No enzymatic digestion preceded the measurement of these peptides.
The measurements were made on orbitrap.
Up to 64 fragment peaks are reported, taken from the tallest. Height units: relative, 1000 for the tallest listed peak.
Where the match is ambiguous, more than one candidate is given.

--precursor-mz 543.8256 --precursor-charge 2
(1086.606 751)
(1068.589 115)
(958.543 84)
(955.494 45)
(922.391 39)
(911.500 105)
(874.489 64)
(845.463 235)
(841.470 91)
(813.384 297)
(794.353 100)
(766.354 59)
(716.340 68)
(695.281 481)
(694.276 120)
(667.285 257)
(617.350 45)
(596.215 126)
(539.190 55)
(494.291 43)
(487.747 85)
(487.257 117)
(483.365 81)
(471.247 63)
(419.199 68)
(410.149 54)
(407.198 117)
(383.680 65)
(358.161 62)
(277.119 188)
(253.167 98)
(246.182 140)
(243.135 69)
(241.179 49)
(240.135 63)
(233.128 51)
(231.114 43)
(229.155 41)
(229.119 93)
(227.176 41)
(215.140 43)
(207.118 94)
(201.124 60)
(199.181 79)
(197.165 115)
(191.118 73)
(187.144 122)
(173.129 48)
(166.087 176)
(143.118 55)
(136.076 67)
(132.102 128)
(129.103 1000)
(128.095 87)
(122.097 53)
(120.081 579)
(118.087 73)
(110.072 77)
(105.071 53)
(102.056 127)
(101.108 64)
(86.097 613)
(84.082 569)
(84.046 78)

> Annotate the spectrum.
| m/z | ion |
|---|---|
| 84.046 | imm E-H2O |
| 84.082 | imm K-NH3 |
| 86.097 | imm L/I |
| 101.108 | a1+ |
| 102.056 | imm E |
| 118.087 | y1+ |
| 229.155 | y2-NH3+ |
| 246.182 | y2+ |
| 617.350 | y5+ |
| 841.470 | b7+ |
| 845.463 | y7+ |
| 958.543 | y8+ |

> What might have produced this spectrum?
1) KILDELEKV | 0.99

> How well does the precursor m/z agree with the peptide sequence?
A theoretical m/z of 543.8239 puts the error at +3.1 ppm.

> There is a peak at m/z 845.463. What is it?
mz=845.463; ion=y7+; description=the last 7 residues (LDELEKV), charge 1+